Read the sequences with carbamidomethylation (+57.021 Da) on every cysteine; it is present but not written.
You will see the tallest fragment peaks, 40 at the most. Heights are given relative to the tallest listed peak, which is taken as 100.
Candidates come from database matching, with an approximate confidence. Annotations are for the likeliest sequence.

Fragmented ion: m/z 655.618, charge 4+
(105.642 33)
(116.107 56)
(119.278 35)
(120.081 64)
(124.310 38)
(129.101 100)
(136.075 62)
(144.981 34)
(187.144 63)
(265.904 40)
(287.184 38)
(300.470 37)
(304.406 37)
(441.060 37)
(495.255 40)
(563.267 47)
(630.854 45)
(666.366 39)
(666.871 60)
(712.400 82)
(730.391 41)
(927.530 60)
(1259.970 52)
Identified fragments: 712.400: y7, 120.081: Imm-F, 136.075: Imm-Y, 927.530: y9, 666.871: y13++ M+1, 630.854: y12++, 730.391: y14++, 666.366: y13++
Interpretation: STKKEVFNILQAAYVSKPGAQLAR (low, 60%)

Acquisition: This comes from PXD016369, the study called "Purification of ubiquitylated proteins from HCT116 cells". Material from Homo sapiens was analysed. Sample conditions: strain: HCT116; material: cells; health: colon carcinoma; treatment: untreated; dose: 0 M; time: 0 min; extract: di-Gly peptide enrichment of TUBE-captured ubiquitylated proteins. Peptides were generated by digestion with trypsin. Note that the instrument was Q Exactive.